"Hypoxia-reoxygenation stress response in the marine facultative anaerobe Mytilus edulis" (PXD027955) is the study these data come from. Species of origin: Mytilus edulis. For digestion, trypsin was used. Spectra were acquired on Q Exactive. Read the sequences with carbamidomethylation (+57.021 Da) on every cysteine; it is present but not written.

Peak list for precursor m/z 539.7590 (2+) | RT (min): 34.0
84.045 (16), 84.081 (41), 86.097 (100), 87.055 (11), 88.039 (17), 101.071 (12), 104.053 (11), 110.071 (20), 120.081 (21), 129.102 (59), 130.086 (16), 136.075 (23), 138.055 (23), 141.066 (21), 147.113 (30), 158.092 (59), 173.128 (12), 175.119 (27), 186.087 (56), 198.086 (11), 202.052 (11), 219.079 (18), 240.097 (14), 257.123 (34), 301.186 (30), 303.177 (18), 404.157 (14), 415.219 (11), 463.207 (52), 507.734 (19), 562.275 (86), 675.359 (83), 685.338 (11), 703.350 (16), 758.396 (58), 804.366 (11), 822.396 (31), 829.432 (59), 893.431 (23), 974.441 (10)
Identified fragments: 175.119 [y1+]; 303.177 [y3+]; 463.207 [y4+]; 562.275 [y5+]; 675.359 [y6+]; 822.396 [y7+]; 893.431 [y8+]; 186.087 [b2+]; 257.123 [b3+]; 404.157 [b4+]; 758.396 [y7-CH4SO+]; 829.432 [y8-CH4SO+]; 240.097 [b3-NH3+]; 87.055 [a1+]; 158.092 [a2+]; 219.079 [AM(ox) internal]; 86.097 [immonium L/I]; 104.053 [immonium M]
Best match: NAAM(ox)IVCGAR
Assignment confidence: 99%
Mods: oxidation on M4; Molecular formula: C42H75N15O14S2; Theoretical neutral mass: 1077.5059 Da; Mass error: -2.3 ppm; Share of listed intensity explained: 63%; Residues whose order the peaks leave open: N1-A2, G8-A9